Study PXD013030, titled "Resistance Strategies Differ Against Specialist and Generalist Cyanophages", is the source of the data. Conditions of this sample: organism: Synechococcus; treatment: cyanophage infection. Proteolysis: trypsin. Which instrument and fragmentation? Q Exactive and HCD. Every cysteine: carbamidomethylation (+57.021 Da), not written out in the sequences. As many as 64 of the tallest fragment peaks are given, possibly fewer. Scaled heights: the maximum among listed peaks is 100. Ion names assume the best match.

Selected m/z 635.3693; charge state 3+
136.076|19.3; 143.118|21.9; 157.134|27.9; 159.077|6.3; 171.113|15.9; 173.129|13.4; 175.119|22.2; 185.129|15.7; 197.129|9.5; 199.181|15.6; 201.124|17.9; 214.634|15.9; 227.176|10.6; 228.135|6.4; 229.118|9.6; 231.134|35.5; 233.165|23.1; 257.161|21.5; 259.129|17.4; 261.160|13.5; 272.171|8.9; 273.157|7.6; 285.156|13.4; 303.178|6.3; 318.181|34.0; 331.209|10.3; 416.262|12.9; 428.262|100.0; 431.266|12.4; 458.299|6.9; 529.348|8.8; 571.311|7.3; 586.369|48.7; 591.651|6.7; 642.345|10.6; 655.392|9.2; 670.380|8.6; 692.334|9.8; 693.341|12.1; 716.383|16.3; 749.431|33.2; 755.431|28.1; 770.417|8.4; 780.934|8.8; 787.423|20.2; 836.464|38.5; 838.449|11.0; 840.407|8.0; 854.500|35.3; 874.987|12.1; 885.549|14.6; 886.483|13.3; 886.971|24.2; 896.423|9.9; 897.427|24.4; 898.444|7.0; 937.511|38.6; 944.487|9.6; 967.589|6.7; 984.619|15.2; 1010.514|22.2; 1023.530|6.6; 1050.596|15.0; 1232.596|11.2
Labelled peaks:
  175.12 y1 +R
  303.18 y2 +Q
  416.26 y3 +L
  529.35 y4 +L
  586.37 y5 +G
  749.43 y6 +Y
  836.46 y7 +S
  937.51 y8 +T
  1050.60 y9 +L
  185.13 b2 +AL
  642.35 b6
  755.43 b7 +L
  854.50 b8 +V
  967.59 b9 +L
  157.13 a2
  136.08 immonium Y
ID: ALKDVDLVLTSYGLLQR (99%)
Calculated monoisotopic mass: 1903.0779 Da
Intensity explained: 33%
Backbone bonds with an ion: 12 of 16
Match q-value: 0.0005
Stretches of unproven order: A1-L2, K3-D6